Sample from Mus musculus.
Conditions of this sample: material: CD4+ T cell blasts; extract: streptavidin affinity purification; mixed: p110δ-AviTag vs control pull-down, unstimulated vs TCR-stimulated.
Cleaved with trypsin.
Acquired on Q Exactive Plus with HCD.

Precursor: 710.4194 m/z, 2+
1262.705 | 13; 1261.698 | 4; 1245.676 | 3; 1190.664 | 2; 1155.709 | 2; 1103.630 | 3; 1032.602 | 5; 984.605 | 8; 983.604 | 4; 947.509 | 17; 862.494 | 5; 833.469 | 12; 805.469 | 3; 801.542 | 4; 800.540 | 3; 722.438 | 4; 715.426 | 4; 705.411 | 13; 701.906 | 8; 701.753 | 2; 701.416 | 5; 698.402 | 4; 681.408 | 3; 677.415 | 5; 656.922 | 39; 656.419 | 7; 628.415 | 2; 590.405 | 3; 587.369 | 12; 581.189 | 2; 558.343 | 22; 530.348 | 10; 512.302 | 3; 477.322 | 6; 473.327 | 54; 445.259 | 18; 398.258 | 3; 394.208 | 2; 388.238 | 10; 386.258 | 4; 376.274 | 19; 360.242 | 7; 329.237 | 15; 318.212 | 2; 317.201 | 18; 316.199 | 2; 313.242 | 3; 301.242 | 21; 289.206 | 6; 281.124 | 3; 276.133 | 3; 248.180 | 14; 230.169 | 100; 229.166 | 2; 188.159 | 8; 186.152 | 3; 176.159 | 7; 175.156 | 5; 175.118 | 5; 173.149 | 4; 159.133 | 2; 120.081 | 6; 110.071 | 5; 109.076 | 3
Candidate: [TMT6plex]-SAGLFQNPK[TMT6plex] - secure, 99%
Modifications: a TMT 6/10/11-plex tag on the N-terminus and a TMT 6/10/11-plex tag on K9
Monoisotopic mass: 1418.8287 Da
Matched intensity: 62%
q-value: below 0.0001
Protein: Copper chaperone for superoxide dismutase (Ccs, Q9WU84)
Residues: 233-241
Protein's organism: Mus musculus
Precursor neutral mass: 1418.824 Da
Labelled peaks:
120.081,imm F
230.169,cleaved tag
276.133,internal FQ
289.206,a1
317.201,b1
360.242,a2
376.274,y1
388.238,b2
445.259,b3
473.327,y2
530.348,a4
558.343,b4
587.369,y3
677.415,a5
698.402,y4-NH3
701.416,precursor-H2O++
701.906,precursor-NH3++
705.411,b5
715.426,y4
805.469,a6
833.469,b6
862.494,y5
947.509,b7
1032.602,y7
1103.630,y8